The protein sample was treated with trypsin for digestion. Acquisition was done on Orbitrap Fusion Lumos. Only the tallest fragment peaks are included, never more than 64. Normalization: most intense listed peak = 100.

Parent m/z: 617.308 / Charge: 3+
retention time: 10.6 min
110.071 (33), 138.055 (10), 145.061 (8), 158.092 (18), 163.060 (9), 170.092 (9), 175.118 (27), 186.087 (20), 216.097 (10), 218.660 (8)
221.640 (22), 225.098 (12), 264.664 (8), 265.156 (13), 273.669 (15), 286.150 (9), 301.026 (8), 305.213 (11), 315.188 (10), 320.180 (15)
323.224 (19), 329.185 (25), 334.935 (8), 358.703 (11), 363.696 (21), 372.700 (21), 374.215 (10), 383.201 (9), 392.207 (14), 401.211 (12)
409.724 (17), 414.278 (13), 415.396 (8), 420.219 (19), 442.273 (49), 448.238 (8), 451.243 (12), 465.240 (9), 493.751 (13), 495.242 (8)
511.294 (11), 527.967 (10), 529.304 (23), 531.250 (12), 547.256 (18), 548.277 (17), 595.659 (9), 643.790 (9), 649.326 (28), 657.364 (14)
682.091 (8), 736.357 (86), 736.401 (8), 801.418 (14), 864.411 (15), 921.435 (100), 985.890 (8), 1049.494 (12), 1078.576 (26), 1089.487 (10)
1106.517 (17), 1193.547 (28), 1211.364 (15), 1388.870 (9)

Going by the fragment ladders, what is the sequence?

Neutral mass 1848.902 Da (precursor m/z 617.308, 3+).

The y ladder begins at 19.018 (water plus a proton) and is read from the C-terminus:
y1 175.118: +156.100 = R
y 420.219: +245.101 = maybe M + N; order not shown
y 548.277: +128.058 = Q
y 649.326: +101.049 = T
y 736.357: +87.031 = S
y 864.411: +128.054 = Q
y 921.435: +57.024 = G
y 1049.494: +128.059 = Q
y 1106.517: +57.023 = G
y 1193.547: +87.030 = S
Final y -> MH+: 656.36 = an unread stretch

b series read N-terminus first; origin at a proton (1.007):
b1 442.273: +441.266 = H with the terminal +304.21
b2 529.304: +87.031 = S
b3 657.364: +128.060 = Q
b5 801.418: +144.054 = maybe G + S; order not shown

Reading, N- to C-terminus: [TMTpro]-HSQSGQGQSTQ(245.101 Da)R (unresolved stretches are given as masses).

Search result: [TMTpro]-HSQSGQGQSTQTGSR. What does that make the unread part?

TGS accounts for the 245.101 gap (calc. 245.101).
Whole peptide: calculated 1848.900 Da, measured 1848.902.

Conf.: confident, 99%
Labelled peaks:
* 110.071 = H immonium
* 145.061 = int(SG)
* 158.092 = y1-NH3
* 175.118 = y1
* 186.087 = int(GQ)
* 216.097 = int(SQ)
* 221.640 = b1^2
* 265.156 = b2^2
* 305.213 = intact tag
* 320.180 = b3-H2O^2
* 329.185 = b3^2
* 363.696 = b4-H2O^2
* 372.700 = b4^2
* 392.207 = b5-H2O^2
* 401.211 = b5^2
* 414.278 = a1
* 420.219 = y4
* 442.273 = b1
* 465.240 = b6^2
* 493.751 = b7^2
* 511.294 = b2-H2O
* 529.304 = b2
* 531.250 = y5-NH3
* 548.277 = y5
* 649.326 = y6
* 657.364 = b3
* 736.357 = y7
* 801.418 = b5
* 864.411 = y8
* 921.435 = y9
* 1049.494 = y10
* 1089.487 = y11-NH3
* 1106.517 = y11
* 1193.547 = y12